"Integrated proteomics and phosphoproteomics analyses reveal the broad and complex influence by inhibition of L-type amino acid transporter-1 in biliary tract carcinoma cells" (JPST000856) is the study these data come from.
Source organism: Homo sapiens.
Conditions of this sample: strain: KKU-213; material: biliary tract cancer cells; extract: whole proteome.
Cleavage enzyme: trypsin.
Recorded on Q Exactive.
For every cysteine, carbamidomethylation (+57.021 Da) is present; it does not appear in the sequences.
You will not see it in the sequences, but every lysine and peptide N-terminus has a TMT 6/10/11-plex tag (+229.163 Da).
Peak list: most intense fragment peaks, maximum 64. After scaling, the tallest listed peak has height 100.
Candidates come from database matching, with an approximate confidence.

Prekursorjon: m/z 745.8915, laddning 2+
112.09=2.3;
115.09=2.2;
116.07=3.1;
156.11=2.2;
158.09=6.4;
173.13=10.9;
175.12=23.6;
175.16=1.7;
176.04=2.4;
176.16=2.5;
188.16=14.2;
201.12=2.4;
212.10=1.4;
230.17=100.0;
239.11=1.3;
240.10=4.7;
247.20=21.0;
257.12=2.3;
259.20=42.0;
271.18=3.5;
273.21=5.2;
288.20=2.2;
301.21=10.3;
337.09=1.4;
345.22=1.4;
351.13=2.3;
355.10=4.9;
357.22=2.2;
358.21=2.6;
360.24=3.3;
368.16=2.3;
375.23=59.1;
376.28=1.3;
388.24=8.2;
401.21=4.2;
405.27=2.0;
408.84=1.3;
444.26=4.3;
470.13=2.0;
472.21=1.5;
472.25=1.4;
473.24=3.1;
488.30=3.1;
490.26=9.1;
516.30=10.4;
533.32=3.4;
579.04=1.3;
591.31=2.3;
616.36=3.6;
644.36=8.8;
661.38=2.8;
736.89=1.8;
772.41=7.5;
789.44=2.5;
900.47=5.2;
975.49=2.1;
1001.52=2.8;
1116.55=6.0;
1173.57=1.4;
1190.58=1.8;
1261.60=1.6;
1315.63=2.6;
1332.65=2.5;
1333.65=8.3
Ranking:
1. ASQQQQTN(+0.98)SIR [99%]
Chemical formula: C57[13C]4H104N19[15N]O23 | Monoisotopic mass: 1489.7688 Da | Precursor mass error: -0.2 ppm | Matched intensity: 67% | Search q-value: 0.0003
Peak identities:
112.09,immonium R-NH3
158.09,y(1)-NH3+
173.13,internal SI-CO
175.12,y(1)+
201.12,internal SI
230.17,whole tag
257.12,internal QQ
271.18,y(2)-NH3+
273.21,a(1)+
288.20,y(2)+
301.21,b(1)+
357.22,y(3)-H2O+
358.21,y(3)-NH3+
360.24,a(2)+
375.23,y(3)+
388.24,b(2)+
472.21,internal SQQQ
472.25,y(4)-H2O+
473.24,y(4)-NH3+
488.30,a(3)+
490.26,y(4)+
516.30,b(3)+
591.31,y(5)+
616.36,a(4)+
644.36,b(4)+
736.89,p-H2O++
772.41,b(5)+
900.47,b(6)+
975.49,y(8)+
1001.52,b(7)+
1116.55,b(8)+
1190.58,y(10)+